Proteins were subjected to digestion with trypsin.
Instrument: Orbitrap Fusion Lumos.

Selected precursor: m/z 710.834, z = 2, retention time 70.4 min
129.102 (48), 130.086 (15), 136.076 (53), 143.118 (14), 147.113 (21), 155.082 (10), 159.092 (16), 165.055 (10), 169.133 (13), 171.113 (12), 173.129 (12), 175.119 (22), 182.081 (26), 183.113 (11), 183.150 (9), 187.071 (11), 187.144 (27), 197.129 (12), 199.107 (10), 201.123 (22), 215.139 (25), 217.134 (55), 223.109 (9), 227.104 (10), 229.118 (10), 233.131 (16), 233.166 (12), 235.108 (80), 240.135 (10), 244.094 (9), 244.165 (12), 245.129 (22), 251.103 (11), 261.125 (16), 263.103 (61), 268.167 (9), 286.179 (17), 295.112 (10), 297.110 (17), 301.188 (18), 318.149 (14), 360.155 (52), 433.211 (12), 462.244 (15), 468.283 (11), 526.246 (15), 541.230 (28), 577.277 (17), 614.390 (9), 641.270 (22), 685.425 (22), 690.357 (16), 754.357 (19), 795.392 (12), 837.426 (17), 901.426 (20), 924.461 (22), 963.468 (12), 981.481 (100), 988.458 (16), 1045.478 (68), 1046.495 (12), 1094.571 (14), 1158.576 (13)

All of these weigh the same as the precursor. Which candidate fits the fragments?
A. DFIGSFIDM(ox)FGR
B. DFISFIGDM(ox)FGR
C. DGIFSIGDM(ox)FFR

A, that is, DFIGSFIDM(ox)FGR. Matched b and y ions stand at 9 for A, 6 for B and 5 for C.

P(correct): 0.99
Marked peaks: 981.481 y9-CH4SO | 235.108 a2 | 1045.478 y9 | 263.103 b2 | 641.270 y5 | 175.119 y1 | 924.461 y8-CH4SO | 901.426 y7 | 754.357 y6 | 837.426 y7-CH4SO | 577.277 y5-CH4SO | 690.357 y6-CH4SO | 988.458 y8 | 526.246 y4 | 462.244 y4-CH4SO | 1094.571 y10-CH4SO | 433.211 b4